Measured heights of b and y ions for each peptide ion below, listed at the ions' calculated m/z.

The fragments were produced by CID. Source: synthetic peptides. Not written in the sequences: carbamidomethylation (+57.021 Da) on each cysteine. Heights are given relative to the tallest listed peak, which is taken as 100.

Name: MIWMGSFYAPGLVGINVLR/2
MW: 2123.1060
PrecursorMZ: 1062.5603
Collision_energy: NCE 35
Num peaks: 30
387.271 2 y3+
431.211 2 b3+
501.314 7 y4+
554.846 3 y11++
562.252 2 b4+
614.398 2 y5+
619.273 3 b5+
636.377 1 y12++
671.420 23 y6+
706.305 2 b6+
753.427 19 y14++
770.488 11 y7+
847.458 3 y16++
853.374 7 b7+
883.572 1 y8+
940.594 16 y9+
1016.437 23 b8+
1037.647 100 y10+
1087.474 22 b9+
1108.684 39 y11+
1241.548 2 b11+
1271.747 22 y12+
1354.632 6 b12+
1418.815 7 y13+
1453.701 10 b13+
1505.848 8 y14+
1562.869 8 y15+
1623.806 6 b15+
1693.909 2 y16+
1950.002 2 b18+

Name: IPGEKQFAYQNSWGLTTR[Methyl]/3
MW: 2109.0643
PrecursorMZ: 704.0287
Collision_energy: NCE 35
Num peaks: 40
211.144 1 b2+
290.182 2 y2+
374.211 4 y6++
391.230 13 y3+
397.208 2 b4+
400.719 1 b7++
436.237 2 b8++
474.749 4 y8++
504.314 20 y4+
517.769 4 b9++
525.303 10 b5+
538.778 4 y9++
561.336 100 y5+
581.798 23 b10++
620.309 9 y10++
638.820 18 b11++
653.362 4 b6+
655.828 3 y11++
682.336 38 b12++
729.362 5 y12++
747.415 56 y6+
775.375 25 b13++
793.392 2 y13++
800.430 5 b7+
803.886 5 b14++
834.447 31 y7+
857.439 5 y14++
860.428 5 b15++
871.467 12 b8+
910.952 3 b16++
948.490 33 y8+
950.471 31 y16++
961.476 1 b17++
998.997 16 y17++
1034.531 10 b9+
1076.548 7 y9+
1162.589 6 b10+
1239.612 2 y10+
1276.632 2 b11+
1363.664 2 b12+

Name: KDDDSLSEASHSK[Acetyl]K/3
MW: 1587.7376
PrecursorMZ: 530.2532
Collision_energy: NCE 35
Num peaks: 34
244.129 2 b2+
271.158 11 y4++
281.111 1 b5++
314.674 9 y5++
317.218 6 y2+
350.193 18 y6++
359.156 5 b3+
381.169 2 b7++
404.250 22 y3+
414.714 6 y7++
445.691 2 b8++
458.230 17 y8++
474.183 8 b4+
481.209 2 b9++
514.772 5 y9++
524.725 33 b10++
541.309 17 y4+
558.288 25 y10++
561.215 4 b5+
593.255 6 b11++
615.802 19 y11++
628.341 31 y5+
636.771 4 b12++
673.315 37 y12++
674.299 15 b6+
699.378 20 y6+
721.823 37 b13++
730.829 100 y13++
761.331 5 b7+
828.421 8 y7+
890.374 14 b8+
915.453 13 y8+
961.411 4 b9+
1048.443 3 b10+

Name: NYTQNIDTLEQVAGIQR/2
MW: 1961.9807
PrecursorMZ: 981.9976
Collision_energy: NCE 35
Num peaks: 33
303.178 14 y2+
379.161 2 b3+
416.262 5 y3+
473.283 80 y4+
507.220 4 b4+
544.320 72 y5+
615.328 2 y11++
621.263 8 b5+
643.389 38 y6+
671.870 3 y12++
734.347 41 b6+
771.447 44 y7+
792.921 6 y14++
843.444 24 y15++
849.374 15 b7+
900.490 69 y8+
924.976 21 y16++
950.421 28 b8+
1013.574 25 y9+
1063.505 22 b9+
1114.621 26 y10+
1192.548 18 b10+
1229.648 100 y11+
1320.607 12 b11+
1342.733 21 y12+
1419.675 37 b12+
1456.775 28 y13+
1490.712 44 b13+
1547.734 5 b14+
1584.834 8 y14+
1660.818 25 b15+
1685.882 4 y15+
1788.876 9 b16+

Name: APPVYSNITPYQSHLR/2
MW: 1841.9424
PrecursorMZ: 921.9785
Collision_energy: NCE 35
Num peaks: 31
288.203 2 y2+
365.218 4 b4+
425.262 3 y3+
501.262 3 y8++
512.294 8 y4+
528.282 12 b5+
615.314 6 b6+
640.353 7 y5+
658.341 2 y11++
729.357 7 b7+
739.873 6 y12++
778.381 4 b14++
789.407 2 y13++
803.416 6 y6+
834.923 8 b15++
837.934 39 y14++
842.441 40 b8+
886.460 59 y15++
900.469 99 y7+
943.488 21 b9+
1001.516 100 y8+
1114.600 20 y9+
1203.604 4 b11+
1228.643 21 y10+
1315.675 36 y11+
1331.663 6 b12+
1478.739 22 y12+
1555.754 2 b14+
1577.807 4 y13+
1668.838 7 b15+
1674.860 24 y14+

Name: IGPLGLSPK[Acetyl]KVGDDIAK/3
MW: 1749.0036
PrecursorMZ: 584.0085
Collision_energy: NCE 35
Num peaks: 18
268.166 7 b3+
381.250 11 b4+
423.240 4 y8++
438.271 7 b5+
446.261 7 y4+
551.355 14 b6+
556.819 14 y10++
566.858 7 b11++
600.335 32 y11++
618.309 11 y6+
656.877 32 y12++
685.388 100 y13++
710.396 4 b14++
717.378 7 y7+
741.930 14 y14++
790.456 43 y15++
818.967 71 y16++
905.545 4 b9+

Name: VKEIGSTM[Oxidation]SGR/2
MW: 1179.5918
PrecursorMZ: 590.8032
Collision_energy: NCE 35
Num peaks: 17
175.119 2 y1+
228.171 27 b2+
319.172 5 y3+
357.213 34 b3+
358.203 5 b7++
466.208 7 y4+
470.297 23 b4+
527.319 39 b5+
541.269 56 y10++
567.255 15 y5+
614.351 6 b6+
654.288 24 y6+
711.309 93 y7+
715.398 2 b7+
824.393 66 y8+
953.436 100 y9+
1006.487 1 b10+

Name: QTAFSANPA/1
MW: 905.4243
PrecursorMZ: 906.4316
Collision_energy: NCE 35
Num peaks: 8
301.151 2 y3+
448.219 3 b4+
459.220 4 y5+
535.251 4 b5+
606.288 27 y6+
720.331 100 b7+
778.373 1 y8+
817.384 26 b8+

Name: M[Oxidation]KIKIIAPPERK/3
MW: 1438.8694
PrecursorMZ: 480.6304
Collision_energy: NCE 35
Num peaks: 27
147.113 1 y1+
265.158 3 y4++
276.138 5 b2+
303.214 6 y2+
313.685 97 y5++
315.704 5 b5++
349.203 14 y6++
372.246 12 b6++
389.222 8 b3+
405.745 5 y7++
407.765 30 b7++
432.257 7 y3+
456.291 18 b8++
462.287 8 y8++
504.817 1 b9++
517.317 4 b4+
526.335 5 y9++
529.309 51 y4+
569.339 12 b10++
582.877 11 y10++
626.362 100 y5+
630.401 13 b5+
646.924 7 y11++
697.399 23 y6+
743.485 10 b6+
810.483 3 y7+
814.522 32 b7+

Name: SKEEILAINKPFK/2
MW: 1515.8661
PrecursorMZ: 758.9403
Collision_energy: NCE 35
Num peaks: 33
216.134 2 b2+
294.181 4 y2+
345.177 8 b3+
373.732 7 y6++
386.216 1 b7++
391.234 31 y3+
409.250 2 y7++
442.758 2 b8++
465.792 1 y8++
474.219 8 b4+
499.779 2 b9++
519.329 10 y4+
522.334 2 y9++
586.856 6 y10++
587.304 28 b5+
612.353 7 b11++
633.372 41 y5+
651.377 31 y11++
685.888 8 b12++
700.388 38 b6+
715.424 8 y12++
746.456 46 y6+
771.425 21 b7+
817.493 93 y7+
884.509 40 b8+
930.577 100 y8+
998.552 12 b9+
1043.661 34 y9+
1126.647 25 b10+
1172.704 26 y10+
1223.699 2 b11+
1301.746 26 y11+
1370.768 6 b12+

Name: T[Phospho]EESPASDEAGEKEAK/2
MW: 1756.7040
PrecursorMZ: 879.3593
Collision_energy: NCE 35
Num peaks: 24
440.106 4 b3+
475.287 9 y4+
604.330 2 y5+
616.294 10 y12++
659.810 75 y13++
661.352 15 y6+
695.228 2 b6+
724.331 46 y14++
732.389 3 y7+
770.788 5 b14++
788.852 31 y15++
806.307 4 b15++
861.431 100 y8+
976.458 5 y9+
1026.330 3 b9+
1063.490 6 y10+
1097.367 1 b10+
1134.527 5 y11+
1231.580 19 y12+
1283.431 2 b12+
1318.612 13 y13+
1411.526 1 b13+
1540.569 2 b14+
1611.606 6 b15+

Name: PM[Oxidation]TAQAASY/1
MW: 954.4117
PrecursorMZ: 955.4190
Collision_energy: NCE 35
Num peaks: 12
340.150 1 y3+
346.143 20 b3+
411.187 2 y4+
417.180 29 b4+
539.246 15 y5+
545.239 86 b5+
610.283 8 y6+
616.276 72 b6+
687.313 100 b7+
711.331 17 y7+
774.345 86 b8+
858.366 2 y8+

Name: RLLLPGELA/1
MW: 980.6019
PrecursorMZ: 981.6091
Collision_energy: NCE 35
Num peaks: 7
383.277 7 b3+
486.256 18 y5+
496.361 13 b4+
599.340 5 y6+
650.435 9 b6+
779.477 100 b7+
892.561 29 b8+